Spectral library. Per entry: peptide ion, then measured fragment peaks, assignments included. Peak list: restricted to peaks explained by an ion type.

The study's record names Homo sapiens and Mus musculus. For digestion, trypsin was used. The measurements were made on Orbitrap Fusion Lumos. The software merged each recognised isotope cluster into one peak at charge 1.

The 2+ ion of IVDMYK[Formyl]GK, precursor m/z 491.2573
129.102   16 <y1-H2O+>; 130.086   7 <y1-NH3+>; 136.076   43 <imm. Y>; 147.113   11 <y1+>; 185.165   92 <a2+>; 204.135   18 <y2+>; 213.160   15 <b2+>; 219.080   10 <internal-DM-CO>; 247.075   10 <internal-DM>; 320.162   14 <internal-YK[Formyl]>;
328.187   9 <b3+>; 360.226   50 <y3+>; 410.140   10 <internal-DMY>; 451.203   6 <internal-MYK[Formyl]>; 523.289   32 <y4+>; 566.226   6 <internal-DMYK[Formyl]>; 654.329   26 <y5+>; 769.356   100 <y6+>; 868.424   34 <y7+>
Estimated confidence: 90%

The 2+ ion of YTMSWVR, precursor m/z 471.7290
104.052   5 <imm. M>; 136.075   100 <imm. Y>; 158.092   7 <y1-NH3+>; 159.091   11 <imm. W>; 175.118   31 <y1+>; 237.123   30 <a2+>; 247.107   8 <b2-H2O+>; 257.160   12 <y2-NH3+>; 265.118   4 <b2+>; 274.118   7 <internal-SW>;
274.187   6 <y2+>; 460.267   10 <y3+>; 547.300   41 <y4+>; 660.328   4 <y5-H2O+>; 678.341   75 <y5+>; 761.384   6 <y6-H2O+>; 779.389   56 <y6+>
Estimated confidence: 99%